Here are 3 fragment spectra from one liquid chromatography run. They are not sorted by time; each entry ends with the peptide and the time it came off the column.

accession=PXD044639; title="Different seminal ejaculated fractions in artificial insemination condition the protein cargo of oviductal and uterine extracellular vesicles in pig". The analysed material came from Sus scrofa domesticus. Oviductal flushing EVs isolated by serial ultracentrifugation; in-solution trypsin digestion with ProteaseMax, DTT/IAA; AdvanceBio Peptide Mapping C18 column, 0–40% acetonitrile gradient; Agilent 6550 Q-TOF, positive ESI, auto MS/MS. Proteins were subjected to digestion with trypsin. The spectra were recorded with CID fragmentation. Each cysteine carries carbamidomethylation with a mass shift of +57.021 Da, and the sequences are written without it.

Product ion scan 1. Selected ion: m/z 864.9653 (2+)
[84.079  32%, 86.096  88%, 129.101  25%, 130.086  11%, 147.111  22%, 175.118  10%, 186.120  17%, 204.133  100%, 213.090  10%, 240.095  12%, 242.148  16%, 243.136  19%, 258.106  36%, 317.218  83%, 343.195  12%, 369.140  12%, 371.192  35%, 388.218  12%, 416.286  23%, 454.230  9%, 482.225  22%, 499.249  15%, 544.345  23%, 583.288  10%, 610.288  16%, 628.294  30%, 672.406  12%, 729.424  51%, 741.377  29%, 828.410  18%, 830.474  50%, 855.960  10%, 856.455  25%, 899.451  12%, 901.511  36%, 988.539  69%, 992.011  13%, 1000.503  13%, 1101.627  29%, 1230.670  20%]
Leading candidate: AGLEQELSATGQQVLGK
Confidence: 0.99
Other candidates: nothing close
Peaks accounted for:
86.096 → imm(L/I)
129.101 → y1-H2O
130.086 → y1-NH3
147.111 → y1
204.133 → y2
240.095 → EQ-H2O internal
242.148 → b3
243.136 → LE internal
258.106 → EQ internal
317.218 → y3
343.195 → a4
371.192 → b4
416.286 → y4
482.225 → b5-NH3
499.249 → b5
544.345 → y5
610.288 → b6-H2O
628.294 → b6
672.406 → y6
729.424 → y7
741.377 → b7
828.410 → b8
830.474 → y8
855.960 → precursor-H2O++
856.455 → precursor-NH3++
899.451 → b9
901.511 → y9
988.539 → y10
1000.503 → b10
1101.627 → y11
1230.670 → y12
Retention time: 17.2 min

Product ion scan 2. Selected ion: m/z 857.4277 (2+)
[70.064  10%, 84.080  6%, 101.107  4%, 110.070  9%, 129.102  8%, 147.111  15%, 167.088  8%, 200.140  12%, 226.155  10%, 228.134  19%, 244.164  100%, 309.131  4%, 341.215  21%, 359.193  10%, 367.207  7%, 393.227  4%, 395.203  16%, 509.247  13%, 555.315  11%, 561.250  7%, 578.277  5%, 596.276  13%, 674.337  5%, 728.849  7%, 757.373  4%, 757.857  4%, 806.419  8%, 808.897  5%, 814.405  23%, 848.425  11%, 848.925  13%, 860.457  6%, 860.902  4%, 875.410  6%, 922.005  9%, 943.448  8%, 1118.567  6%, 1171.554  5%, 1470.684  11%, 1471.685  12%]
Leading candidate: VTGHNSPLFSLSDDPK
Confidence: 0.99
Other candidates: nothing close
Peaks accounted for:
70.064 → imm(P)
84.080 → imm(K-NH3)
101.107 → imm(K)
110.070 → imm(H)
129.102 → y1-H2O
147.111 → y1
226.155 → y2-H2O
244.164 → y2
309.131 → GHN internal
359.193 → y3
367.207 → a4
395.203 → b4
509.247 → b5
561.250 → y5
578.277 → b6-H2O
596.276 → b6
674.337 → y6
728.849 → y13++
757.373 → y14++
806.419 → b8
848.425 → precursor-H2O++
848.925 → precursor-NH3++
1118.567 → y10
1470.684 → b14
1471.685 → b14 isotope
Retention time: 13.9 min

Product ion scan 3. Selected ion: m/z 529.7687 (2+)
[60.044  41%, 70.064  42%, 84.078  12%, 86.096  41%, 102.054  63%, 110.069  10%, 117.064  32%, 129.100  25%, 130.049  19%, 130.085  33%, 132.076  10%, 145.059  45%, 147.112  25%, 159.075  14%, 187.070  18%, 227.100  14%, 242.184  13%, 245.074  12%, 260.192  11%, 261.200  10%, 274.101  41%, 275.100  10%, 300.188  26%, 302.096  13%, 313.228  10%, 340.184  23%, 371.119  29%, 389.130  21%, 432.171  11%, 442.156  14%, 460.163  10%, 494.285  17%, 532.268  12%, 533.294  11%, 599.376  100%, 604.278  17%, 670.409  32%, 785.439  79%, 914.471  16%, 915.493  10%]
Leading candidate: SGEDAPELLK
Confidence: 0.99
Other candidates: nothing close
Peaks accounted for:
60.044 → a1
70.064 → imm(P)
86.096 → imm(L/I)
102.054 → imm(E)
117.064 → a2
129.100 → y1-H2O
130.085 → y1-NH3
145.059 → b2
147.112 → y1
159.075 → GE-CO internal
187.070 → GE internal
227.100 → PE internal
242.184 → y2-H2O
245.074 → ED internal
260.192 → y2
274.101 → b3
300.188 → y5++
302.096 → GED internal
340.184 → PEL internal
371.119 → b4-H2O
389.130 → b4
432.171 → a5
442.156 → b5-H2O
460.163 → b5
599.376 → y5
670.409 → y6
785.439 → y7
914.471 → y8
Retention time: 11.5 min